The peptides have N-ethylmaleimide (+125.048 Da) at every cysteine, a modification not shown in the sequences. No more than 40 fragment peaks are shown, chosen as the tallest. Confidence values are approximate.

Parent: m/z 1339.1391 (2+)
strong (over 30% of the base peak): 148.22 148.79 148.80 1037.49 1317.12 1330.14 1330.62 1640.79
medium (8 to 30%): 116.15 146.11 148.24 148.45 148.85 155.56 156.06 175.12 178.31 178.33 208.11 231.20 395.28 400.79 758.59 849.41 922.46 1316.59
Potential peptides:
1) SRTFTTVEDNQTTVTFPVYEGER (60%)
Neutral mass: 2676.264 Da
Marked peaks: 1037.49 (b9), 1640.79 (y14), 1330.14 (prec-H2O^2), 1330.62 (prec-NH3^2), 922.46 (b8), 849.41 (y7), 175.12 (y1)

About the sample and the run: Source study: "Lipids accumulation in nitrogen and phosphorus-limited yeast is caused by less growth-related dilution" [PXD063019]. Species listed for the study: Yarrowia lipolytica and Rhodotorula toruloides. Sample details: strain: IFO0880; material: cells; method: label-free data-dependent acquisition, Orbitrap Fusion Lumos. Digestion: trypsin. Peptides were fragmented with HCD.